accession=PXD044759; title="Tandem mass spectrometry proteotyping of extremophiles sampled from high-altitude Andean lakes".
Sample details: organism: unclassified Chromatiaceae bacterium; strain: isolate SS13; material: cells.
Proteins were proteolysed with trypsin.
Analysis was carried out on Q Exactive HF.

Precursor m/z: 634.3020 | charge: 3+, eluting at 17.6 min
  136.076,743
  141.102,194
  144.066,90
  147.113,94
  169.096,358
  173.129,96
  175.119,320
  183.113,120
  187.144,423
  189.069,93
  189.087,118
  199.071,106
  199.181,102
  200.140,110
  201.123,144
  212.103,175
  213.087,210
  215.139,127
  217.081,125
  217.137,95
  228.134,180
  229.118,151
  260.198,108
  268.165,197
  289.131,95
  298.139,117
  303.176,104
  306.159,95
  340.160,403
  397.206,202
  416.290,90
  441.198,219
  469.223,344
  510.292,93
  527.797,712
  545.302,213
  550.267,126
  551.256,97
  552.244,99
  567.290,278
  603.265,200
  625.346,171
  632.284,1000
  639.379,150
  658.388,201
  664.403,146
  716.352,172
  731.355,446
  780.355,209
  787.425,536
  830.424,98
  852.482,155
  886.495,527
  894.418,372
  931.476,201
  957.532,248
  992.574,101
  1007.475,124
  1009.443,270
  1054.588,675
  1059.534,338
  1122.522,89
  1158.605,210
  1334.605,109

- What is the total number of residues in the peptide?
  15 amino acid residues.

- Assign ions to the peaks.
  175.119 y1
306.159 y2
469.223 y3
632.284 y4
731.355 y5
894.418 y6
1009.443 y7
1122.522 y8
1334.605 y10
228.134 b2
567.290 b5
1007.475 b9
289.131 y2-17
550.267 b5-17
200.140 a2
340.160 internal-PNQ
441.198 internal-PDLD
552.244 internal-PNQPD
136.076 immonium Y

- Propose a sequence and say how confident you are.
  1. LNPNQPDLDYVYYMR: 99%
Likely interfering peptide: TLPAVEILEQR [z=2] - b2 215.139, y2 303.176, y4 545.302, y5 658.388, y6 787.425, y7 886.495, y8 957.532, y9 1054.588